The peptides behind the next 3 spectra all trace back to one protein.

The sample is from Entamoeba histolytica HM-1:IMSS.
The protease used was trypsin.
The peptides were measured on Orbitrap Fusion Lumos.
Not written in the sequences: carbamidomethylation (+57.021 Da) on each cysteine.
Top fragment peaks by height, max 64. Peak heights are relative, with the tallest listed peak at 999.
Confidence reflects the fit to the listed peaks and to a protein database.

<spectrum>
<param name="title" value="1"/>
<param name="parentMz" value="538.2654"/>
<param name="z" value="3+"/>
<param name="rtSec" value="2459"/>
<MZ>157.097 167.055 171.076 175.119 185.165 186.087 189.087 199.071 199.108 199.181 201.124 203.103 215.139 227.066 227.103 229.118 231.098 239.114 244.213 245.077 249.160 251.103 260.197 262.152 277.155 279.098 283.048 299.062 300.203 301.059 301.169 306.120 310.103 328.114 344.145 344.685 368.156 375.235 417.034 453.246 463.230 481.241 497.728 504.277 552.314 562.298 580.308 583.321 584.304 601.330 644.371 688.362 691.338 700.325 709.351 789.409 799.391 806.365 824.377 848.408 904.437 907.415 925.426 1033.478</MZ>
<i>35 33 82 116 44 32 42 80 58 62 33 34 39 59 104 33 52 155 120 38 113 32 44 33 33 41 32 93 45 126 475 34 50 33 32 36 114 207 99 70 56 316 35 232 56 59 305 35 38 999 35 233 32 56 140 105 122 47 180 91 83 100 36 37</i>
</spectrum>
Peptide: HTEIVEDTSPELSR, probability 0.99
Matched peaks:
601.330 → y5
301.169 → y5^2+
481.241 → b4
580.308 → b5
688.362 → y6
504.277 → y4
375.235 → y3
824.377 → b7
239.114 → b2
709.351 → b6
175.119 → y1
368.156 → b3
789.409 → y7
227.103 → int(PE)
907.415 → b8-H2O
904.437 → y8
171.076 → int(TS-H2O)
453.246 → a4
562.298 → b5-H2O
227.066 → int(ED-H2O)
199.108 → int(PE-CO)
552.314 → a5
463.230 → b4-H2O
231.098 → int(TE)
806.365 → b7-H2O
189.087 → int(TS)
584.304 → y5-NH3
245.077 → int(ED)
1033.478 → y9
925.426 → b8
344.685 → y6^2+
497.728 → b9-H2O^2+
583.321 → y5-H2O
203.103 → int(TE-CO)
229.118 → int(VE)
201.124 → int(LS)
262.152 → y2
691.338 → b6-H2O
344.145 → int(VED)

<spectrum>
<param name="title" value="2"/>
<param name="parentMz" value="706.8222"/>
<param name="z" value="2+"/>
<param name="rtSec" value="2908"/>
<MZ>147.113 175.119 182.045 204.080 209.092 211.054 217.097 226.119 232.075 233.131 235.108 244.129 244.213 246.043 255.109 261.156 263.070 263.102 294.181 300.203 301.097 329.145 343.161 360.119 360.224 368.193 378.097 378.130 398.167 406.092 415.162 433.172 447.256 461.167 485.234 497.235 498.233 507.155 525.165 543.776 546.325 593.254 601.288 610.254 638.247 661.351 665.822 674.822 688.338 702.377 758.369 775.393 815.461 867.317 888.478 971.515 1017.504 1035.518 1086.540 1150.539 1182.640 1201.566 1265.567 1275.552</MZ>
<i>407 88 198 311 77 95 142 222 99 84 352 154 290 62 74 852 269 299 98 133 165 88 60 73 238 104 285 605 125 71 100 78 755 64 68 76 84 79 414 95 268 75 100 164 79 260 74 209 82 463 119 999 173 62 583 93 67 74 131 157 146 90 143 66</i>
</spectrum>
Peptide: FDDM(ox)INDVSVNK, probability 0.99
Matched peaks:
775.393 → y7
261.156 → y2
447.256 → y4
378.130 → b3
888.478 → y8
525.165 → b4
147.113 → y1
235.108 → a2
263.102 → b2
378.097 → int(DDM(ox))
263.070 → int(DM(ox))
546.325 → y5
661.351 → y6
360.224 → y3
674.822 → precursor-CH4SO^2+
610.254 → a5
1150.539 → y10
244.129 → y2-NH3
1265.567 → y11
1086.540 → y10-CH4SO
758.369 → y7-NH3
971.515 → y9-CH4SO
1201.566 → y11-CH4SO
329.145 → int(NDV)
507.155 → b4-H2O
638.247 → b5
1035.518 → y9
360.119 → b3-H2O
1017.504 → y9-H2O
461.167 → b4-CH4SO
867.317 → b7
343.161 → int(IND)

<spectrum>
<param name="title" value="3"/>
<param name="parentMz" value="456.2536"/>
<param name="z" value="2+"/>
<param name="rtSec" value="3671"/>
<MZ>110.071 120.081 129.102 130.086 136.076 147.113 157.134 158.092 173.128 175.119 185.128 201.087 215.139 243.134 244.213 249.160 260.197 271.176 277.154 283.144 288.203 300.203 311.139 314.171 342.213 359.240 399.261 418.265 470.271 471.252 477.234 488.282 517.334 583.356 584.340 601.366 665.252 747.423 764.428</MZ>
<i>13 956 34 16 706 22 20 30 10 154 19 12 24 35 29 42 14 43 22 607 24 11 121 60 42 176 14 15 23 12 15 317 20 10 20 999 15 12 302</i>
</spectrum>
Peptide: FYLEAIR, probability 0.99
Matched peaks:
601.366 → y5
120.081 → Imm-F
136.076 → Imm-Y
283.144 → a2
488.282 → y4
764.428 → y6
359.240 → y3
175.119 → y1
311.139 → b2
314.171 → int(LEA)
271.176 → y2-NH3
342.213 → y3-NH3
249.160 → int(YL-CO)
243.134 → int(LE)
158.092 → y1-NH3
215.139 → int(LE-CO)
288.203 → y2
470.271 → y4-H2O
277.154 → int(YL)
584.340 → y5-NH3
157.134 → int(AI-CO)
185.128 → int(AI)
477.234 → int(YLEA)
201.087 → int(EA)
471.252 → y4-NH3
583.356 → y5-H2O

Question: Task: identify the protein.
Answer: Phosphotransferase (EHI_098290, A0A8U0WP42).

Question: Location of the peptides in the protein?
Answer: FDDMINDVSVNK (250-261), HTEIVEDTSPELSR (321-334), FYLEAIR (407-413).

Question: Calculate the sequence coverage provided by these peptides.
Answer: Sequence coverage: 33/445 residues, 7%.